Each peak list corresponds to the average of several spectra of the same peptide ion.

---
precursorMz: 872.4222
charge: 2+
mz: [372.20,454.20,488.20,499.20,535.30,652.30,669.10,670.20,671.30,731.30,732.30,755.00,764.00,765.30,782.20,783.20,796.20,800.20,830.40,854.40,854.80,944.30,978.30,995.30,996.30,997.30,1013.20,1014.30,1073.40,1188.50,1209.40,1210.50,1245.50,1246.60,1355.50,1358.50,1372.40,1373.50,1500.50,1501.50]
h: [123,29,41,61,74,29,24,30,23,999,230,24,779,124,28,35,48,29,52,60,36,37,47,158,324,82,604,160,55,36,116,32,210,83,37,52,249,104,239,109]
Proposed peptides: {"GC[Carbamidomethyl]PALGDENVPVYKPQ": "near certain, 99%"}
Calculated monoisotopic mass: 1742.8298 Da | Matched intensity: 91% | Bond coverage: 11 of 15 | Residues whose order the peaks leave open: G1-C2, P3-A4, P11-V12, P15-Q16
Explained peaks: y3 at 372.20; b5 at 499.20; y4 at 535.30; y6 at 731.30; y6 13C at 732.30; y14-H2O²⁺ at 755.00; y14²⁺ at 764.00; b8-H2O at 782.20; b8-NH3 at 783.20; b8 at 800.20; y7 at 830.40; y8 at 944.30; b10-H2O at 995.30; b10-NH3 at 996.30; b10-NH3 13C at 997.30; b10 at 1013.20; b10 13C at 1014.30; y9 at 1073.40; y10 at 1188.50; b12 at 1209.40; b12 13C at 1210.50; y11 at 1245.50; y11 13C at 1246.60; b13-NH3 at 1355.50; y12 at 1358.50; b13 at 1372.40; b13 13C at 1373.50; b14 at 1500.50; b14 13C at 1501.50

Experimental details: Derived from Rattus norvegicus. Ions fragmented via CID. Fragment m/z values are accurate only to about 0.5.